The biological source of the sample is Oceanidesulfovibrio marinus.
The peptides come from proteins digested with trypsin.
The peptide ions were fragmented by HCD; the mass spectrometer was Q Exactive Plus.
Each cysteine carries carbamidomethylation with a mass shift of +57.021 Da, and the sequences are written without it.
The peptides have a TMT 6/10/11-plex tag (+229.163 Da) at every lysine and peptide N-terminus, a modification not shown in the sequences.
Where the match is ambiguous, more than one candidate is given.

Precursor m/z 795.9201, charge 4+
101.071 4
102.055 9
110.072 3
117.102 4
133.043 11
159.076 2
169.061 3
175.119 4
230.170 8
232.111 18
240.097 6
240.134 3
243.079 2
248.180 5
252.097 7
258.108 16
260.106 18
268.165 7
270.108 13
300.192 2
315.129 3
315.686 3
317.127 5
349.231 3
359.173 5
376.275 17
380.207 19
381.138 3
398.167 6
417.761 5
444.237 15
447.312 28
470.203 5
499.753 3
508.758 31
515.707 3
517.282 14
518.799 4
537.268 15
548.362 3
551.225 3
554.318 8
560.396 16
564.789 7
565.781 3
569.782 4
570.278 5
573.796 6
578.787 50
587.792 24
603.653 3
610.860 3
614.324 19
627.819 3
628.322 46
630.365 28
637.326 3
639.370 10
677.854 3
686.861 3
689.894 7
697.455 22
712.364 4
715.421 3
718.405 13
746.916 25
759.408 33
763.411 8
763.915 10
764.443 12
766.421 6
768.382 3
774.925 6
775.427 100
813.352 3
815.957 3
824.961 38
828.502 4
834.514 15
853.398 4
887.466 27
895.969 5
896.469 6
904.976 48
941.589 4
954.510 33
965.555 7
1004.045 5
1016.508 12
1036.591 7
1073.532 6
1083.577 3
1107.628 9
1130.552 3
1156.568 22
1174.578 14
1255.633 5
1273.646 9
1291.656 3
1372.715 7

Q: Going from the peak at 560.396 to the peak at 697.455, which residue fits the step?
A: gap=137.059; residue=histidine (H); residue mass=137.059

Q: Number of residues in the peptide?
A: It has 27 residues.

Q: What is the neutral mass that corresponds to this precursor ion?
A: The m/z less the proton mass (1.00728), all multiplied by 4, is 3179.651 Da.

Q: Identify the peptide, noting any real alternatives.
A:
1. ATDIEQEGTVVCVGGGTGIAAMHHIAK	confident, 99%

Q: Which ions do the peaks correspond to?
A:
m/z 101.071: immonium Q
m/z 102.055: immonium E
m/z 110.072: immonium H
m/z 133.043: immonium C(cam)
m/z 159.076: int. GT
m/z 230.170: intact tag
m/z 232.111: int. VC-CO
m/z 240.097: int. EQ-H2O
m/z 258.108: int. EQ
m/z 260.106: int. VC
m/z 300.192: int. TVV
m/z 315.129: int. QEG
m/z 317.127: int. CVG
m/z 349.231: y4++
m/z 359.173: int. VVC
m/z 376.275: y1+
m/z 417.761: y5++
m/z 447.312: y2+
m/z 517.282: b3+
m/z 518.799: y7++
m/z 554.318: y8++
m/z 560.396: y3+
m/z 603.653: y16+++
m/z 610.860: y9++
m/z 630.365: b4+
m/z 639.370: y10++
m/z 689.894: y11++
m/z 697.455: y4+
m/z 718.405: y12++
m/z 746.916: y13++
m/z 759.408: b5+
m/z 766.421: y14-H2O++
m/z 775.427: y14++
m/z 815.957: y15-H2O++
m/z 824.961: y15++
m/z 834.514: y5+
m/z 887.466: b6+
m/z 895.969: y16-H2O++
m/z 896.469: y16-NH3++
m/z 904.976: y16++
m/z 954.510: y17++
m/z 965.555: y6+
m/z 1004.045: y18++
m/z 1016.508: b7+
m/z 1036.591: y7+
m/z 1073.532: b8+
m/z 1107.628: y8+
m/z 1156.568: b9-H2O+
m/z 1174.578: b9+
m/z 1255.633: b10-H2O+
m/z 1273.646: b10+
m/z 1372.715: b11+

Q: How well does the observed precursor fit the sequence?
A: Expected m/z 795.9191; deviation +1.3 ppm.